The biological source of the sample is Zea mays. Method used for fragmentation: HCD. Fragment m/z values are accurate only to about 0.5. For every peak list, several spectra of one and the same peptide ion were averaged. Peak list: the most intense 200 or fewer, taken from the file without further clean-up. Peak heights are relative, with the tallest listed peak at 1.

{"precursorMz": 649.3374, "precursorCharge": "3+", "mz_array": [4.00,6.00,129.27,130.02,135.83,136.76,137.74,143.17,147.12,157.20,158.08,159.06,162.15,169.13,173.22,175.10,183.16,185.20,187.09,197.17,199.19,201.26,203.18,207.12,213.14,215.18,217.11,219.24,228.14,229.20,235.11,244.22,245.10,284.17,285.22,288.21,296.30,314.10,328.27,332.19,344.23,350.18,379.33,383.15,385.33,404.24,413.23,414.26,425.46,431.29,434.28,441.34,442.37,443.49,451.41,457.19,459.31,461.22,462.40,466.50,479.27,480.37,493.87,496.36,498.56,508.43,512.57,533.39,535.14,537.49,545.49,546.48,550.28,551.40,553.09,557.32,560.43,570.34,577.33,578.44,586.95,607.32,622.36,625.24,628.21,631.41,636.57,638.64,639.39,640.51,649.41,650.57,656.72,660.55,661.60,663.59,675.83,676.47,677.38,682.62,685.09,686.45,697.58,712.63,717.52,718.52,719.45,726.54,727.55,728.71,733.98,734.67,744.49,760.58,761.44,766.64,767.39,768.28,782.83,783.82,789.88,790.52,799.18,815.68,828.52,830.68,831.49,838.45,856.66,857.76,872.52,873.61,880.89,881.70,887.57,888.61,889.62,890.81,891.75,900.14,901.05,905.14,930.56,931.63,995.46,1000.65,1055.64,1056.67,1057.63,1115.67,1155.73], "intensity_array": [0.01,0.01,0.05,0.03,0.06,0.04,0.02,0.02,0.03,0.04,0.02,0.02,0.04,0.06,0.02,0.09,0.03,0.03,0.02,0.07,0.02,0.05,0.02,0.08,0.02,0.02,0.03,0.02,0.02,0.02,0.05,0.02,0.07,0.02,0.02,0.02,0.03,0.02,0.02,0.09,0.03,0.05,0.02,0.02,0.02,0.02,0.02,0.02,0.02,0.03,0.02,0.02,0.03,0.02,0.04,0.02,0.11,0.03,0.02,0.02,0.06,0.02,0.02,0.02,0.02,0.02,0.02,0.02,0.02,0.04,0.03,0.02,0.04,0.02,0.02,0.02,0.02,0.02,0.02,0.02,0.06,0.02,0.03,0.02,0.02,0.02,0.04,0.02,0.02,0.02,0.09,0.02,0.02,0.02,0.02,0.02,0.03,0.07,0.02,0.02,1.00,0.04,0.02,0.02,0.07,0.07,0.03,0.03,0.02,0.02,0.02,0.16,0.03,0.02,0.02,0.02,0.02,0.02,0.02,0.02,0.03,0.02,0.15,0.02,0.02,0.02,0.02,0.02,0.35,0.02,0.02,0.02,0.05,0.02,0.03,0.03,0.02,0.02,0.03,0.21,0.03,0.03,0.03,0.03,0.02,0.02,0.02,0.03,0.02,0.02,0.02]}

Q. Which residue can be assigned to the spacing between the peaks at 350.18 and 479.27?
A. gap=129.09; residue=glutamate (E); residue mass=129.04

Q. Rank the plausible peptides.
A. FSDEVPVVSLEGIDGARR
How sure: 0.99

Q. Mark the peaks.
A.
y13^2	685.09
y16^2	856.66
y17^2	900.14
y14^2	734.67
y15^2	799.18
y4	459.31
y1	175.10
b3-18	332.19
a2	207.12
y11^2	586.95
b4	479.27
b2	235.11
b3	350.18
b4-18	461.22
b2-18	217.11
b4 iso1	480.37